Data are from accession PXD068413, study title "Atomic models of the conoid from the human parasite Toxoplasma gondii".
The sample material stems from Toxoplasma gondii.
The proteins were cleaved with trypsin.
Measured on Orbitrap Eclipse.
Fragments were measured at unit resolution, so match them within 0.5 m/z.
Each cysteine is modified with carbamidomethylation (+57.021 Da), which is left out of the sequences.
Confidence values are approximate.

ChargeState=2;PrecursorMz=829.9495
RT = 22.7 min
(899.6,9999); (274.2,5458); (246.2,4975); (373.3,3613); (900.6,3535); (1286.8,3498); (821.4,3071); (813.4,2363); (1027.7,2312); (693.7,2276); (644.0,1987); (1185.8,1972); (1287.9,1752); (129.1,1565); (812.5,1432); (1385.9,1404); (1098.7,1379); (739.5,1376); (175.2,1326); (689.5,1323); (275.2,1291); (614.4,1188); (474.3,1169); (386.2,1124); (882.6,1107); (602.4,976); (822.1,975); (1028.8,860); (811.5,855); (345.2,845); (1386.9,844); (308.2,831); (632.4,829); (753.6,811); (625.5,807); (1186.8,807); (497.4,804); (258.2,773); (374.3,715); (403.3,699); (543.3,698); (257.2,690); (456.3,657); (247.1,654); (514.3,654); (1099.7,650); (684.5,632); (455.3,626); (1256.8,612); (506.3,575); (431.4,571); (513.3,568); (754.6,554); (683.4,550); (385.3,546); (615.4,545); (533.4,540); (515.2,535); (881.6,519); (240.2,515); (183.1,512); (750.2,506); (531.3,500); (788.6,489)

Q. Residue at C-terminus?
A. The residue is lysine (K).

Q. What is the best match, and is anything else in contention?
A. CLVTSAKPLSAQQQK (0.99)

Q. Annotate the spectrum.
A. 275.2 y2, 403.3 y3, 531.3 y4, 602.4 y5, 689.5 y6, 899.6 y8, 1027.7 y9, 1098.7 y10, 1185.8 y11, 1286.8 y12, 644.0 y12++, 1385.9 y13, 693.7 y13++, 750.2 y14++, 274.2 b2, 373.3 b3, 474.3 b4, 632.4 b6, 1256.8 b12, 129.1 y1-H2O, 258.2 y2-NH3, 385.3 y3-H2O, 386.2 y3-NH3, 513.3 y4-H2O, 881.6 y8-H2O, 882.6 y8-NH3, 456.3 b4-H2O, 543.3 b5-H2O, 614.4 b6-H2O, 246.2 a2, 345.2 a3, 533.4 a5, 821.4 p-H2O++, 374.3 b3 iso1, 900.6 y8 iso1, 1028.8 y9 iso1, 1099.7 y10 iso1, 1186.8 y11 iso1, 1287.9 y12 iso1, 1386.9 y13 iso1

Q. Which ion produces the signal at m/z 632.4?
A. The peak at m/z 632.4 comes from b6, that is, the first 6 residues (CLVTSA), charge 1+.

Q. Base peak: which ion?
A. The signal at m/z 899.6 is annotated y8: the last 8 residues (PLSAQQQK), charge 1+.

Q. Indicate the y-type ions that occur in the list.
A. y2, y3, y4, y5, y6, y8, y9, y10, y11, y12, y13 and y14.

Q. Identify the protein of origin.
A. ATP synthase F1, delta subunit protein (TGME49_284540, A0A125YKG0), residues 180 to 194.